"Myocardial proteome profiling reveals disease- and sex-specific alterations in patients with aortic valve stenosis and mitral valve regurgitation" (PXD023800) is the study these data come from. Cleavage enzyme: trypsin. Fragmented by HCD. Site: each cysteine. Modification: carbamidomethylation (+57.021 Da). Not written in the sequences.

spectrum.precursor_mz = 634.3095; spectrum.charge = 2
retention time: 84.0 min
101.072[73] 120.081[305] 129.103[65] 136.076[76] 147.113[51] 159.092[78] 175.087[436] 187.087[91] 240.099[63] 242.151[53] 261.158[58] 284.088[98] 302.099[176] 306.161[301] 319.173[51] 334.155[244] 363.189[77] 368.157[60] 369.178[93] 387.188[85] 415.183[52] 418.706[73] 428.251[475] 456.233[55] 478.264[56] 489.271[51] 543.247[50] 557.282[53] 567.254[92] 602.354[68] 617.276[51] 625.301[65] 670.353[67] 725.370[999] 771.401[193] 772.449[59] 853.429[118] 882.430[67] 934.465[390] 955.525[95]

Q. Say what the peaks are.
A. {"147.113": "y1", "428.251": "y4", "670.353": "y6", "771.401": "y7", "934.465": "y8", "334.155": "b2", "129.103": "y1-H2O", "306.161": "a2", "625.301": "parent-H2O^2", "101.072": "immonium Q", "120.081": "immonium F", "136.076": "immonium Y", "159.092": "immonium W"}

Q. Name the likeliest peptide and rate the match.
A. FWYTNQPPSK
Match confidence: 99%
Other contenders: -

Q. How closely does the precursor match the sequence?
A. Calculated m/z: 634.3089; error: +0.9 ppm.

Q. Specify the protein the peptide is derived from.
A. Transmembrane protein 182 (TMEM182, Q6ZP80), residues 75 to 84.

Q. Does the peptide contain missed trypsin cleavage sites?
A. None present.